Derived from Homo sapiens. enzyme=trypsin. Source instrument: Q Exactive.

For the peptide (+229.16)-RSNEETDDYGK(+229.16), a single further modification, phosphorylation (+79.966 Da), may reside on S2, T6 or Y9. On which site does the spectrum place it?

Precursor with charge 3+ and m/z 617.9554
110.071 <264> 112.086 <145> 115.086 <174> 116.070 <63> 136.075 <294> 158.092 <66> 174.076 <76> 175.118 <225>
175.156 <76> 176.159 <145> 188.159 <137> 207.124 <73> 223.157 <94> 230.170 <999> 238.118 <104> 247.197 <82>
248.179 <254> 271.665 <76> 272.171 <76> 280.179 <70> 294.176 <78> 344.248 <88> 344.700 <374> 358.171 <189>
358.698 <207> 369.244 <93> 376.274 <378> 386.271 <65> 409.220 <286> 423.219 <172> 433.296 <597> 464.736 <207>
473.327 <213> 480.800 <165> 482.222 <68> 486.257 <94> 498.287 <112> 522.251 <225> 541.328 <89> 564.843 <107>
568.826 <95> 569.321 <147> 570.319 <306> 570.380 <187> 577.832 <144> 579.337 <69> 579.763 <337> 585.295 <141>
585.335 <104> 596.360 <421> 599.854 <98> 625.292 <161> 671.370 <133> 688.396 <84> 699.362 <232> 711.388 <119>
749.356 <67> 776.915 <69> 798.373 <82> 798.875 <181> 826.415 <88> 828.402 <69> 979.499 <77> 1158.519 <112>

Compatible with y(3) at 596.360, y(4) at 711.388 and y(5) at 826.415: T6. Not compatible: Y9. The signal assigned to b(3)++ at 294.176, b(4)++ at 358.698 and b(5)++ at 423.219 is compatible with T6 and not with S2. The modified residue is T6: (+229.16)-RSNEET(+79.97)DDYGK(+229.16).

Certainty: very high, 99%
Fragment ions:
m/z 376.27: y(1)
m/z 433.30: y(2)
m/z 596.36: y(3)
m/z 711.39: y(4)
m/z 826.42: y(5)
m/z 386.27: b(1)
m/z 294.18: b(3)++
m/z 358.70: b(4)++
m/z 423.22: b(5)++
m/z 579.34: y(3)-NH3
m/z 570.32: b(3)-NH3
m/z 699.36: b(4)-NH3
m/z 828.40: b(5)-NH3
m/z 464.74: b(6)-H3PO4++
m/z 522.25: b(7)-H3PO4++
m/z 1158.52: b(8)-H3PO4
m/z 579.76: b(8)-H3PO4++
m/z 585.30: precursor-H3PO4+++
m/z 112.09: imm R-NH3
m/z 136.08: imm Y
m/z 230.17: intact tag